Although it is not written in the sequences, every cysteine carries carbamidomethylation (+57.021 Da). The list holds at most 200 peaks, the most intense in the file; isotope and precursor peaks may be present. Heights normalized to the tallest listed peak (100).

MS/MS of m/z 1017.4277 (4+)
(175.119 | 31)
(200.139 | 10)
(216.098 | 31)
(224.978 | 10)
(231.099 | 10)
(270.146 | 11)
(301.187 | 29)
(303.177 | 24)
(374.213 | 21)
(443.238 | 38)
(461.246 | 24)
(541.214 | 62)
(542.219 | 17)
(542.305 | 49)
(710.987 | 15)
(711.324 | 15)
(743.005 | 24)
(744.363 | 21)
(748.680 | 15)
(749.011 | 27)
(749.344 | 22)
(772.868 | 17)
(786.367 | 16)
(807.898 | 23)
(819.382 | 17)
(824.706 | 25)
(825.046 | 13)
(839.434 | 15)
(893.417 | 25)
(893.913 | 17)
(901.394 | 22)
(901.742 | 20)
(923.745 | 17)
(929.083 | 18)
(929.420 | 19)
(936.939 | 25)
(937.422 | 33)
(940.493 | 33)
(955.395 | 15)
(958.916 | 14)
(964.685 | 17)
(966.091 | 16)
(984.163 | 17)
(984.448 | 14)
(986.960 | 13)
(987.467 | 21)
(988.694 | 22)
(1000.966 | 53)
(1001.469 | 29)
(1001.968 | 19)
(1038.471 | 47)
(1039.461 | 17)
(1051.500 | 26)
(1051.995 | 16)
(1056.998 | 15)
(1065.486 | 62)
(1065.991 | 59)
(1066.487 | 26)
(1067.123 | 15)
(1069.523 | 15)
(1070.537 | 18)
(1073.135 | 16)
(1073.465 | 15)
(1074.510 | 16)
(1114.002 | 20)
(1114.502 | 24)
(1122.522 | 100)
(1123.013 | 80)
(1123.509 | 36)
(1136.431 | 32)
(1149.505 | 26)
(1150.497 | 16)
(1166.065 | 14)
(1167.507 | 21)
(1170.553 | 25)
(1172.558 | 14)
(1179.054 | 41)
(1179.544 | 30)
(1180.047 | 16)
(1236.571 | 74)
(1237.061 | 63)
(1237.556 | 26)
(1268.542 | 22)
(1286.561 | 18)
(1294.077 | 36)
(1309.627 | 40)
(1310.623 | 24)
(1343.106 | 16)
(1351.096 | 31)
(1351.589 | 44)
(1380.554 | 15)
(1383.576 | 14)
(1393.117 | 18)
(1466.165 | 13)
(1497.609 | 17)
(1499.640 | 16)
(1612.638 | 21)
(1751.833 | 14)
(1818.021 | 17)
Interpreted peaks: 175.119 y1+; 216.098 b3+; 231.099 TE internal; 303.177 y2+; 374.213 y3+; 443.238 y4-H3PO4+; 541.214 y4+; 542.219 y4+ M+1; 542.305 y5-H3PO4+; 744.363 b8+; 748.680 b23+++; 749.011 b23+++ M+1; 749.344 b23+++ M+2; 786.367 b24+++; 807.898 b16++; 824.706 b25+++; 825.046 b25+++ M+1; 893.417 b19++; 893.913 b19++ M+1; 936.939 b20++; 937.422 y8-H3PO4+; 1000.966 b21++; 1001.469 b21++ M+1; 1001.968 b21++ M+2; 1038.471 y9-H3PO4+; 1056.998 b22-NH3++; 1065.486 b22++; 1065.991 b22++ M+1; 1066.487 b22++ M+2; 1114.002 b23-NH3++; 1114.502 b23-NH3++ M+1; 1122.522 b23++; 1136.431 y9+; 1167.507 y10-H3PO4+; 1170.553 b24-NH3++; 1172.558 b12+; 1179.054 b24++; 1236.571 b25++; 1268.542 y11-H3PO4+; 1309.627 b13+; 1310.623 b13+ M+1; 1351.096 b27++; 1351.589 b27++ M+1; 1383.576 y12-H3PO4+; 1393.117 b28-NH3++; 1466.165 b29++; 1497.609 y13-H3PO4+; 1612.638 y14-H3PO4+
Peptide matches:
#1 TGGIGDSRPPSFHPHAGGGSQENLDNDTETDS(+79.97)LVS(+79.97)AQR - good
PTMs: phosphorylation on S32 and phosphorylation on S35
Formula: C160H250N52O69P2
Precursor mass error: -7.6 ppm
Bond coverage: 18 of 37
Protein: Segment polarity protein dishevelled homolog DVL-3 (DVL3, Q92997)
Organism: Homo sapiens
Measured neutral mass: 4065.682 Da

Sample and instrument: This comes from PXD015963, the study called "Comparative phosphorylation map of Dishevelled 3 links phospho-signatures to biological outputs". Species of origin: Homo sapiens. FLAG-DVL3 immunoprecipitation, SDS-PAGE band excision, trypsin then chymotrypsin in-gel digestion; 1/10 analysed directly, 9/10 TiO2 phosphopeptide enriched; nanoLC C18 65 min gradient, Orbitrap Elite top10 DDA with HCD. Recorded for this sample: strain: HEK293T; material: cells, anti-FLAG immunoprecipitate (DVL3 gel band); genotype: FLAG-DVL3 overexpression; treatment: PLK1 co-expression; extract: TiO2 phosphopeptide enrichment. The proteins underwent trypsin digestion. Instrument: LTQ Orbitrap Elite (fragmentation by HCD).